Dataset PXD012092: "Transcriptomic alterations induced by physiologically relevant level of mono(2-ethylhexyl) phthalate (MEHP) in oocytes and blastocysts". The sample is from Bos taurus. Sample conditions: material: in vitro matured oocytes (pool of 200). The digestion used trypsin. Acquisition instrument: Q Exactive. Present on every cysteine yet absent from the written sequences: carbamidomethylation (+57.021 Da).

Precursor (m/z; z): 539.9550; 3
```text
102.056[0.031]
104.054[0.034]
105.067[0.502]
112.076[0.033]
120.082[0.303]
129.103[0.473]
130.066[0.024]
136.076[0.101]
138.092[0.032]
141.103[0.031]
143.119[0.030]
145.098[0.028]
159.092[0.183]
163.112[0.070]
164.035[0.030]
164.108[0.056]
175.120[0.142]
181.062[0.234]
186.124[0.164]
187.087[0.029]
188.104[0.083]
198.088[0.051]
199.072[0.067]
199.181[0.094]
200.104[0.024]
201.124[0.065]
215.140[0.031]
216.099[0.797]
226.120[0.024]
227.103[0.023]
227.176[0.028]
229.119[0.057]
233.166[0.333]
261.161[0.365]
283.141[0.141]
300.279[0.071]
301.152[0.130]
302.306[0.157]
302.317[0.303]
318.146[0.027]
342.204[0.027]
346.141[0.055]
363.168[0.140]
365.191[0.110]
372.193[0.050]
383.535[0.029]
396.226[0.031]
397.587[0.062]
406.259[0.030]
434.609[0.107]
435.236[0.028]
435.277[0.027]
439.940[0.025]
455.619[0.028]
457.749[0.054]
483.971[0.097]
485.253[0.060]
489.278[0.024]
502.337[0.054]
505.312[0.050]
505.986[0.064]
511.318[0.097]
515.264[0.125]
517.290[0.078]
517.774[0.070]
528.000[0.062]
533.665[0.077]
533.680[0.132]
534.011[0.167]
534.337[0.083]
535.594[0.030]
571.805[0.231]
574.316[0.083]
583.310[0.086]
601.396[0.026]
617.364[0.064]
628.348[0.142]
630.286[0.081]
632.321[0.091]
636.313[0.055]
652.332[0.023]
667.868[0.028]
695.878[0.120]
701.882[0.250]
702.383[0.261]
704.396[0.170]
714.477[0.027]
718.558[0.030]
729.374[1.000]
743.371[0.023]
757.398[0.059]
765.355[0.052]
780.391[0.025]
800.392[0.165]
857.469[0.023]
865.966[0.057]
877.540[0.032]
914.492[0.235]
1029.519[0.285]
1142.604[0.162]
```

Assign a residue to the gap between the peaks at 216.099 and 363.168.
The interval measures 147.069 and matches phenylalanine (F), residue mass 147.068.

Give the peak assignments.
* 175.12 = y1 +R
* 485.25 = y3 +YF
* 632.32 = y4 +F
* 729.37 = y5 +P
* 365.19 = y5 2+
* 857.47 = y6 +K
* 914.49 = y7 +G
* 457.75 = y7 2+
* 1029.52 = y8 +N[Deamidated]
* 515.26 = y8 2+
* 1142.60 = y9 +I
* 571.81 = y9 2+
* 628.35 = y10 2+ +L
* 701.88 = y11 2+ +F
* 216.10 = b2 +SQ
* 363.17 = b3 +F
* 757.40 = y12-NH3 2+
* 198.09 = b2-H2O
* 199.07 = b2-NH3
* 346.14 = b3-NH3
* 743.37 = b7-H2O
* 188.10 = a2
* 186.12 = internal GK
* 199.18 = internal LI-CO
* 201.12 = internal IN[Deamidated]-CO
* 227.18 = internal LI
* 229.12 = internal IN[Deamidated]
* 233.17 = internal FL-CO
* 261.16 = internal FL
* 301.15 = internal N[Deamidated]GK
* 342.20 = internal LIN[Deamidated]
* 120.08 = Imm-F
* 136.08 = Imm-Y
* 702.38 = y11 2+ iso1

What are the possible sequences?
SQFLIN[Deamidated]GKPFYFR
Confidence: confident, 99%

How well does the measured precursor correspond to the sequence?
m/z (calc) = 539.9523; error = +5.0 ppm.

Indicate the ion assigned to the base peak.
m/z 729.374 is assigned as y5, that is, the last 5 residues (PFYFR), charge 1+.